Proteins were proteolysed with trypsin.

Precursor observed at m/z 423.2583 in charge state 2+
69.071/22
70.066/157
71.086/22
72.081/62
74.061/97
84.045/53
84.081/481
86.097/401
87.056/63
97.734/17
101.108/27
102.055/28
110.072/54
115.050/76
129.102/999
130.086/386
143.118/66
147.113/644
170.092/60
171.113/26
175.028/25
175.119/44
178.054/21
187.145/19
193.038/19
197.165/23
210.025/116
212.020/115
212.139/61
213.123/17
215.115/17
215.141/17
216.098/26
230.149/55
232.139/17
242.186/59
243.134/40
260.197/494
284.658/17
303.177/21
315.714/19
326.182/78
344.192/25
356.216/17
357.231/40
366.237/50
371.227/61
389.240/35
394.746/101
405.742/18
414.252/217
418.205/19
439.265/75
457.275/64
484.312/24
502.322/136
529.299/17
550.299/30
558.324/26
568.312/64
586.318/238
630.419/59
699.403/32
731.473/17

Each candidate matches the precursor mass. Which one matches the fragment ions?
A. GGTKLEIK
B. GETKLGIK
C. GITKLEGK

A

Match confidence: 99%
Marked peaks:
Imm-T	74.061
Imm-E-H2O	84.045
Imm-K-NH3	84.081
Imm-L/I	86.097
a2	87.056
Imm-K	101.108
Imm-E	102.055
b2	115.050
y1-H2O	129.102
y1-NH3	130.086
y1	147.113
int. TK-H2O	212.139
int. LE-CO	215.141
b3	216.098
int. TK	230.149
y2-H2O	242.186
int. LE	243.134
y2	260.197
b6-H2O(2+)	284.658
y5(2+)	315.714
b4-H2O	326.182
b4	344.192
int. LEI	356.216
y6-H2O(2+)	357.231
y6(2+)	366.237
y3-H2O	371.227
y3	389.240
y7(2+)	394.746
prec-H2O(2+)	414.252
b5-H2O	439.265
b5	457.275
y4-H2O	484.312
y4	502.322
a6	558.324
b6-H2O	568.312
b6	586.318
y5	630.419
b7	699.403
y6	731.473